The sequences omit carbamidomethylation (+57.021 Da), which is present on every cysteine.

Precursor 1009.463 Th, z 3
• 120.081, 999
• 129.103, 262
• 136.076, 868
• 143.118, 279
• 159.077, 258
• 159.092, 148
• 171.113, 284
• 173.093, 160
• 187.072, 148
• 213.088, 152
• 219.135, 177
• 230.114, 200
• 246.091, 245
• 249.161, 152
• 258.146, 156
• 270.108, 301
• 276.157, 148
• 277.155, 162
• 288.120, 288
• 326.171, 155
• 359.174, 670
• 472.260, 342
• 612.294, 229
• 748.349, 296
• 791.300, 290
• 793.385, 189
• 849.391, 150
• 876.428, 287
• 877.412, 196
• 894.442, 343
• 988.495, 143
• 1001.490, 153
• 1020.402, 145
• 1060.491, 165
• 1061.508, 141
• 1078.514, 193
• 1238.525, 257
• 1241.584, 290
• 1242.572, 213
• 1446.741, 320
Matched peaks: 120.081 = imm(F), 136.076 = imm(Y), 143.118 = int LG-CO, 159.077 = int TG, 159.092 = imm(W), 171.113 = int LG, 173.093 = int AT, 187.072 = int GE, 219.135 = y2, 230.114 = int GAT, 249.161 = a2, 258.146 = y3-H2O, 270.108 = int PGD, 276.157 = y3, 277.155 = b2, 288.120 = int TGE, 793.385 = b8, 876.428 = b9-H2O, 894.442 = b9, 1060.491 = b11-H2O, 1078.514 = b11, 1238.525 = y12, 1241.584 = b12
Peptide call: YLGPFSGATPSYLTGEFPGDYGWDTAGLS, probability 90%
Explained intensity: 61%
Backbone bonds with an ion: 8 of 28
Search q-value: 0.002

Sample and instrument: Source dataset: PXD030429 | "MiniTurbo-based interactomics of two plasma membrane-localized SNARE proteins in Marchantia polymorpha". Species: Marchantia polymorpha. The proteins were cleaved with trypsin. Fragmentation by HCD; spectra measured on Q Exactive.